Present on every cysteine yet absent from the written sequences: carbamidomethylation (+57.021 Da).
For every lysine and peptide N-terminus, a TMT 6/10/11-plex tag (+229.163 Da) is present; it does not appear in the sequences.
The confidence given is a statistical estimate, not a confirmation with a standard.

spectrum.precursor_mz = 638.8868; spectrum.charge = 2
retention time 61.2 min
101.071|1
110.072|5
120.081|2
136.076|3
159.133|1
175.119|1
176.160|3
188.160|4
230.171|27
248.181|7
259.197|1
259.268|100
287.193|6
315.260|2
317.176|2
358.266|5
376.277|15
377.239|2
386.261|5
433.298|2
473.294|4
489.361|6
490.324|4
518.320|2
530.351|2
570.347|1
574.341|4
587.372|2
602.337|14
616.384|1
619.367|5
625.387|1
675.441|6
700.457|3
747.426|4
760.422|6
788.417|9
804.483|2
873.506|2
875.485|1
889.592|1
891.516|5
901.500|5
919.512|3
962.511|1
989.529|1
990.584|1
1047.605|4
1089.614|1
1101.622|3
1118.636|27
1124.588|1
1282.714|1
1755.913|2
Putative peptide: GVSEWLK
Confidence: high
PTMs: only the fixed ones | Molecular formula: C54[13C]8H99N11[15N]2O15 | Theoretical neutral mass: 1275.7593 Da | Mass error: -0.2 ppm | Bonds covered: 6 of 6 | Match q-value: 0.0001 | Organism: Bacillus subtilis
Peak assignments: 230.171 tag ion | 259.197 a1 | 287.193 b1 | 358.266 a2 | 376.277 y1 | 386.261 b2 | 473.294 b3 | 489.361 y2 | 574.341 a4 | 602.337 b4 | 675.441 y3 | 760.422 a5 | 788.417 b5 | 804.483 y4 | 873.506 y5-H2O | 891.516 y5 | 901.500 b6 | 990.584 y6

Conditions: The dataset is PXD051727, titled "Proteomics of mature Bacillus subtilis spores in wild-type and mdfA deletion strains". Sample: Bacillus subtilis PY79. Digested with trypsin. MS/MS acquired on Orbitrap Fusion.